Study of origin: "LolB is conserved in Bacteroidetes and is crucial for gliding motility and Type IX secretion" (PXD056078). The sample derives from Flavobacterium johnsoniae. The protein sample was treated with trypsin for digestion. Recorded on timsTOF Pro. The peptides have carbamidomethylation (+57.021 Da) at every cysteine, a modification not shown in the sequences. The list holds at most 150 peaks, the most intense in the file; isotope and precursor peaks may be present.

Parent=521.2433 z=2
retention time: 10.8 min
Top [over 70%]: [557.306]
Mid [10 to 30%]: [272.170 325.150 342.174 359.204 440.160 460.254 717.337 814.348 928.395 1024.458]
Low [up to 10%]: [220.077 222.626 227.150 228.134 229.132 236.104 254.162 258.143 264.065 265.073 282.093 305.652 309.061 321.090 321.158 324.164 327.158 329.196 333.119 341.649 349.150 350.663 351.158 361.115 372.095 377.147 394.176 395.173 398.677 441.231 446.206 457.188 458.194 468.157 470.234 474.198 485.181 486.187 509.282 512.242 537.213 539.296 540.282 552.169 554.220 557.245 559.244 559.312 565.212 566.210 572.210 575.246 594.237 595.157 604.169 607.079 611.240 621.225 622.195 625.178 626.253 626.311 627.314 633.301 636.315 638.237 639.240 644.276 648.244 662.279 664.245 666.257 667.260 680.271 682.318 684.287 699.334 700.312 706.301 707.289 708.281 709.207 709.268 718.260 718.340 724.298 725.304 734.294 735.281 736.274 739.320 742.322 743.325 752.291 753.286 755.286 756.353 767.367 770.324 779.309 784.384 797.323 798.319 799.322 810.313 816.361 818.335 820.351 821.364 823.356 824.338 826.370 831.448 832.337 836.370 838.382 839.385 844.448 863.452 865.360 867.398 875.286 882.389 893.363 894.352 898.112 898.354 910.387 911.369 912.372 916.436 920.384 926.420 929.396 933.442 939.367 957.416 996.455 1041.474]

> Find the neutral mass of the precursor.
M = (m/z − 1.00728) × 2 = 1040.472 Da.

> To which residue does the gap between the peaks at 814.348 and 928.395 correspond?
The gap comes to 114.047. The residue that fits is asparagine (N), residue mass 114.043.

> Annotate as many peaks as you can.
272.170 = y(2) | 359.204 = y(3) | 460.254 = y(4) | 557.306 = y(5) | 717.337 = y(6) | 814.348 = y(7) | 928.395 = y(8) | 228.134 = b(2) | 325.150 = b(3) | 485.181 = b(4) | 770.324 = b(7) | 254.162 = y(2)-18 | 342.174 = y(3)-17 | 539.296 = y(5)-18 | 540.282 = y(5)-17 | 699.334 = y(6)-18 | 700.312 = y(6)-17 | 350.663 = y(6)-17^2+ | 797.323 = y(7)-17 | 398.677 = y(7)-18^2+ | 910.387 = y(8)-18 | 911.369 = y(8)-17 | 468.157 = b(4)-17 | 565.212 = b(5)-17 | 666.257 = b(6)-17 | 752.291 = b(7)-18 | 753.286 = b(7)-17 | 457.188 = a(4) | 742.322 = a(7) | 512.242 = prec-18^2+ | 1041.474 = prec | 372.095 = NN(-nh3)C internal | 458.194 = a(4) isotope | 486.187 = b(4) isotope | 566.210 = b(5)-17 isotope | 667.260 = b(6)-17 isotope | 718.340 = y(6) isotope | 743.325 = a(7) isotope | 798.319 = y(7)-17 isotope | 799.322 = y(7)-17 2nd isotope | 912.372 = y(8)-17 isotope | 929.396 = y(8) isotope

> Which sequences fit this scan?
LNN(-nh3)CPTSPR (high, 90%)

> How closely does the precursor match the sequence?
By calculation the m/z is 521.2427, which means an error of +1.1 ppm.